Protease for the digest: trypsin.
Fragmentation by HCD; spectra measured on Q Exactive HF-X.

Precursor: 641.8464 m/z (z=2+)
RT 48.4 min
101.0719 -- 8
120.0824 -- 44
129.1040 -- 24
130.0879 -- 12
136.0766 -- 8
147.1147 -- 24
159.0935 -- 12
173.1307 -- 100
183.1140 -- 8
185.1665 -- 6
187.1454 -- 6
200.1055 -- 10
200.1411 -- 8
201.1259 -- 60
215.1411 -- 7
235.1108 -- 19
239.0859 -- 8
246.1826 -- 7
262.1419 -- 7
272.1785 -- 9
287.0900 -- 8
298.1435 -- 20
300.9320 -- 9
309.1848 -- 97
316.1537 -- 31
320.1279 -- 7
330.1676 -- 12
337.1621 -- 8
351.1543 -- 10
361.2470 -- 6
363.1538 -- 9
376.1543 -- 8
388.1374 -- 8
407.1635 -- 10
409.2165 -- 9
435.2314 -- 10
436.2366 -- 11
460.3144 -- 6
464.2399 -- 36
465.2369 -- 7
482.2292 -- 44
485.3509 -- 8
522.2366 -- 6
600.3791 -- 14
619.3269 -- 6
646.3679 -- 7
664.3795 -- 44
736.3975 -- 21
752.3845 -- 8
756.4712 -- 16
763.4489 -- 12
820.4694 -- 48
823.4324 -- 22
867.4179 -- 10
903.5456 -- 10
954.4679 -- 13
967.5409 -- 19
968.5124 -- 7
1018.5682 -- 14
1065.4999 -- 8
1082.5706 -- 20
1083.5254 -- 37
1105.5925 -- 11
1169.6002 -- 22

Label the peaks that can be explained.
{"y1": 147.1147, "y2": 246.1826, "y4": 460.3144, "y6": 664.3795, "y7": 763.4489, "y8": 820.4694, "y9": 967.5409, "y10": 1082.5706, "y11": 1169.6002, "b2": 201.1259, "b3": 316.1537, "y1-H2O": 129.1040, "y1-NH3": 130.0879, "y6-CH4SO": 600.3791, "y6-H2O": 646.3679, "y8-CH4SO": 756.4712, "y9-CH4SO": 903.5456, "y10-CH4SO": 1018.5682, "b2-H2O": 183.1140, "b3-H2O": 298.1435, "a2": 173.1307, "int TL-CO": 187.1454, "int TL": 215.1411, "int DFG": 320.1279, "int SDFG": 407.1635, "imm(F)": 120.0824}

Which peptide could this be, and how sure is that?
ISDFGVGM[+15.9949]TLVK - high, 99%

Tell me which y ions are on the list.
y1, y2, y4, y6, y7, y8, y9, y10 and y11.

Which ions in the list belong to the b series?
b2 and b3.

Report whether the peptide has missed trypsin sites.
Missed cleavages: none.

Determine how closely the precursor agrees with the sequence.
Theory gives m/z 641.8392; the error is then +11.2 ppm.